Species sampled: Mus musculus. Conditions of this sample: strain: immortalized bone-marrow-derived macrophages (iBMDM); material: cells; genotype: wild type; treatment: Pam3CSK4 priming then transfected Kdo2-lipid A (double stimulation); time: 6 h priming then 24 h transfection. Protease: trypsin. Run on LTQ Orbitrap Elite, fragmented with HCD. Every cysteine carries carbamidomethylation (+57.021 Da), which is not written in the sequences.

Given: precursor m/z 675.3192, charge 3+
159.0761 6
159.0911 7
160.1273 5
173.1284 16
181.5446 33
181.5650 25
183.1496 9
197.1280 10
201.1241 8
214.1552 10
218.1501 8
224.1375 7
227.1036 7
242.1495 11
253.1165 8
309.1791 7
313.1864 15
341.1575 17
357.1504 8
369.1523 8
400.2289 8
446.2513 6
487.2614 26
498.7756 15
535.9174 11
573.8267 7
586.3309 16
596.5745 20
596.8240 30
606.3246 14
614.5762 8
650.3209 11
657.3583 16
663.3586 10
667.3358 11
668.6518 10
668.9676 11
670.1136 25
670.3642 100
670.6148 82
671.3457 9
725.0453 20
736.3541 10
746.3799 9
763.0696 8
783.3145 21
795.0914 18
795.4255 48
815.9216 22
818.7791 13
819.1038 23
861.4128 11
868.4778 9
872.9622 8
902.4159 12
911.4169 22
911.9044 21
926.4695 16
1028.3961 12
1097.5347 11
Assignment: AFM(ox)EEFGAEPELAVSAPGR
Estimated probability: 90%
Modifications: oxidation on M3
Elemental formula: C89H134N22O30S
Monoisotopic mass: 2022.9357 Da
Error: +0.0 ppm
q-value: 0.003
Protein's organism: Mus musculus
Residues the ladder does not order: A1-E9, P10-L12, A16-R19
Annotation:
y5: 487.2614
y6: 586.3309
y7: 657.3583
y10++: 498.7756
b9: 1028.3961
y4: 400.2289